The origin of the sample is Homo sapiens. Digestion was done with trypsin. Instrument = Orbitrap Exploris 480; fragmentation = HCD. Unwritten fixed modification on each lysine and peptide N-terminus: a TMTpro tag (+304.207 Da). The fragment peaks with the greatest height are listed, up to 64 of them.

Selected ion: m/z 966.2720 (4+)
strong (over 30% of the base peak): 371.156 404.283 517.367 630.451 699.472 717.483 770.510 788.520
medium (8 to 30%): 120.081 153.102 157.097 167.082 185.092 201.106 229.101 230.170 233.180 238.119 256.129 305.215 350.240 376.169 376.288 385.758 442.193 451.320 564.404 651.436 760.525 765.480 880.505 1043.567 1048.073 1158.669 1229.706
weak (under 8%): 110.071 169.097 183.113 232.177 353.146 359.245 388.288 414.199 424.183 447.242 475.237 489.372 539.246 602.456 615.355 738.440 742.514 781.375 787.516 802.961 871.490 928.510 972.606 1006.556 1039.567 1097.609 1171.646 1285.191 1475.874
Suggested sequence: VIISAPSADAPMFVM(ox)GVNHEKYDNSLK, probability 0.50; VIISAPSADAPM(ox)FVMGVNHEKYDNSLK, probability 0.50
The site of the modification is ambiguous.
Protein match: Glyceraldehyde-3-phosphate dehydrogenase (GAPDH, P04406)
Species: Homo sapiens
Precursor neutral mass: 3861.059 Da
Fragment ions for the first candidate: b5 (788.520), b2 (517.367), internal-PSAD (371.156), b1 (404.283), b4 (717.483), b3 (630.451), b5-H2O (770.510), b4-H2O (699.472), y1 (451.320), internal-PM (229.101), y4 (765.480), b10 (1229.706), whole tag (305.215), internal-PMF (376.169), internal-PSADA (442.193), a1 (376.288), b9 (1158.669), internal-PS (185.092), internal-PS-H2O (167.082), internal-PM-CO (201.106), internal-SAP-H2O (238.119), imm F (120.081), y6 (1043.567), a5 (760.525), internal-SAP (256.129), internal-GV (157.097), y3 (651.436), y5 (880.505), y2 (564.404), y10++ (928.510), y9++ (871.490), imm H (110.071), y12++ (1006.556), y7++ (738.440), y8++ (802.961), internal-PMFV (475.237), a3 (602.456), b7 (972.606), a2 (489.372), y7 (1475.874), internal-AP (169.097), internal-PSADAP (539.246)